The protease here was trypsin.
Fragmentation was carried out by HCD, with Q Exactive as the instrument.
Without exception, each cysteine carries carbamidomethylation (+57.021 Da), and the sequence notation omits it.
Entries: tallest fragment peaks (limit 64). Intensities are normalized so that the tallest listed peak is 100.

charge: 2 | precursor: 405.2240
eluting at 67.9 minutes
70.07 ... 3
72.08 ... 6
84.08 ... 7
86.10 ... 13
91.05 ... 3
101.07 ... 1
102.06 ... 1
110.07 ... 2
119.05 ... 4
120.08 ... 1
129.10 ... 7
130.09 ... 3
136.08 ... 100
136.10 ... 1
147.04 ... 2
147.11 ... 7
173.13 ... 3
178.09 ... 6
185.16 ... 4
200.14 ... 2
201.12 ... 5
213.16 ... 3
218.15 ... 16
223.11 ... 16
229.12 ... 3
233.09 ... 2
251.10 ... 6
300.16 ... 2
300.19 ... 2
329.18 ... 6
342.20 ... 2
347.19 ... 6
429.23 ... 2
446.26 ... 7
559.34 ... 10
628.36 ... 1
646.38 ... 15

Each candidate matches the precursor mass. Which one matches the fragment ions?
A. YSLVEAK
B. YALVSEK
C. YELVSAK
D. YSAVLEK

(A)

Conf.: firm, 99%
Peak labels:
  147.11 y(1)
  218.15 y(2)
  347.19 y(3)
  446.26 y(4)
  559.34 y(5)
  646.38 y(6)
  251.10 b(2)
  129.10 y(1)-H2O
  130.09 y(1)-NH3
  200.14 y(2)-H2O
  201.12 y(2)-NH3
  329.18 y(3)-H2O
  429.23 y(4)-NH3
  628.36 y(6)-H2O
  233.09 b(2)-H2O
  223.11 a(2)
  185.16 int LV-CO
  213.16 int LV
  229.12 int VE
  300.16 int VEA
  300.19 int SLV
  342.20 int LVE
  72.08 immonium V
  84.08 immonium K-NH3
  86.10 immonium L/I
  102.06 immonium E
  136.08 immonium Y